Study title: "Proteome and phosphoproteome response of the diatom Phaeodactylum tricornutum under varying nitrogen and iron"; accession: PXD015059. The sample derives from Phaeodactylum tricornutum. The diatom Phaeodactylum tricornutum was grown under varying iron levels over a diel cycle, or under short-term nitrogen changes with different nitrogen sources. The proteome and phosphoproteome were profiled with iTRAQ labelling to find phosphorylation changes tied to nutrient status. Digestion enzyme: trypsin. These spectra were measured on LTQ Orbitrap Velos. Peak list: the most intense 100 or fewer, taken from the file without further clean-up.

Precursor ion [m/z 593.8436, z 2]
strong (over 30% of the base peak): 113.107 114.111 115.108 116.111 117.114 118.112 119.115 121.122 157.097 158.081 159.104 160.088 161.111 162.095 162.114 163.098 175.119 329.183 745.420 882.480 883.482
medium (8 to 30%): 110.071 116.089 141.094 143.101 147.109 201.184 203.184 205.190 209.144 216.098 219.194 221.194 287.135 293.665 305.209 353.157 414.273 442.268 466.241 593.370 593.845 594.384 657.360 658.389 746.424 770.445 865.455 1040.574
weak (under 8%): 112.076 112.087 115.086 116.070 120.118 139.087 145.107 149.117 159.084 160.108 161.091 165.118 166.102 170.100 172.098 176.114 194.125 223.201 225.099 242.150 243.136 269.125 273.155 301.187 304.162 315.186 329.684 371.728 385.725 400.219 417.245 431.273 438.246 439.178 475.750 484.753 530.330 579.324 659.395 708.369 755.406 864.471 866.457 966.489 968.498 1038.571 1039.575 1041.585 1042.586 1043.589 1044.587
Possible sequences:
  (itraq8)-HSGALIER (0.99)
Modifications: an iTRAQ 8-plex tag on the N-terminus | Calculated monoisotopic mass: 1185.6773 Da | Precursor error: -3.9 ppm | Share of listed intensity explained: 41% | Bond coverage: 7 of 7 | From protein: uroporphyrinogen decarboxylase (PTTT1_LOCUS46383, A0A8J9SHH4) | Taxon: Phaeodactylum tricornutum | Precursor neutral mass: 1185.673 Da | Order not shown by the fragments: none
Explained peaks:
121.122: reporter
118.112: reporter
117.114: reporter
119.115: reporter
175.119: y1
114.111: reporter
116.111: reporter
113.107: reporter
115.108: reporter
745.420: y7
329.183: b4^2
110.071: Imm-H
746.424: y7 iso1
442.268: b1
658.389: y6
414.273: a1
593.845: parent^2
657.360: b4
770.445: b5
287.135: y2-NH3
304.162: y2
112.087: Imm-R-NH3
385.725: b5^2
301.187: y5^2
530.330: y4
400.219: y3-NH3
417.245: y3
120.118: reporter
329.684: b4^2 iso1
659.395: y6 iso1